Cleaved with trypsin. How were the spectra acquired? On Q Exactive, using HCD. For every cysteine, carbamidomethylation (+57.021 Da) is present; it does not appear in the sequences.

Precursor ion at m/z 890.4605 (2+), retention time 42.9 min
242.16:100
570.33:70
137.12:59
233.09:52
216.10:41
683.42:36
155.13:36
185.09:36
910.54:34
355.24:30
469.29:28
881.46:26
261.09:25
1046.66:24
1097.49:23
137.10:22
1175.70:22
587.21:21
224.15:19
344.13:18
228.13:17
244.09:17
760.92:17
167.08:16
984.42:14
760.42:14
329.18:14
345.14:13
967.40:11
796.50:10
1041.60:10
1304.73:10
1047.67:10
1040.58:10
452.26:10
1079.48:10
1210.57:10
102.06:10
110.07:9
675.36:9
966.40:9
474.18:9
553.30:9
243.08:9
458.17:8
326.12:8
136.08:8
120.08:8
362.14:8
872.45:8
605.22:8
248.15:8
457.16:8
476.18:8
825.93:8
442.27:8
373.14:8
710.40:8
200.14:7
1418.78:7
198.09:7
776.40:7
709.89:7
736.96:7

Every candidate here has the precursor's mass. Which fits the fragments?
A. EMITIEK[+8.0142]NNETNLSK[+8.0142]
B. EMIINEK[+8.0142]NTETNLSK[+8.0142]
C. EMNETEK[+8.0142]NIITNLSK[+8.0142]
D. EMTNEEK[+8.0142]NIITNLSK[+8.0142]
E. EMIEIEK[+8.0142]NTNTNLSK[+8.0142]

It's D: EMTNEEK[+8.0142]NIITNLSK[+8.0142]. Matched b and y ions by option: 9 for A, 9 for B, 17 for C, 22 for D and 10 for E.

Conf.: very high
Marked peaks: 102.06 = a1+, 137.12 = y1-H2O+, 155.13 = y1+, 198.09 = int TN-H2O, 200.14 = int NI-CO, 216.10 = int TN, 224.15 = y2-H2O+, 228.13 = int NI, 233.09 = a2+, 242.16 = y2+, 243.08 = b2-H2O+, 244.09 = int NE, 261.09 = b2+, 329.18 = int ITN, 344.13 = b3-H2O+, 345.14 = int TNE, 355.24 = y3+, 362.14 = b3+, 373.14 = int NEE, 442.27 = int NIIT, 452.26 = y4-NH3+, 458.17 = b4-H2O+, 469.29 = y4+, 474.18 = int TNEE, 476.18 = b4+, 553.30 = y5-NH3+, 570.33 = y5+, 587.21 = b5-H2O+, 605.22 = b5+, 683.42 = y6+, 709.89 = y12++, 710.40 = y12++ iso1, 760.42 = y13++, 760.92 = y13++ iso1, 796.50 = y7+, 825.93 = y14++, 881.46 = precursor-H2O++, 910.54 = y8+, 966.40 = b8-H2O+, 967.40 = b8-NH3+, 984.42 = b8+, 1046.66 = y9+, 1079.48 = b9-H2O+, 1097.49 = b9+, 1175.70 = y10+, 1210.57 = b10+, 1304.73 = y11+, 1418.78 = y12+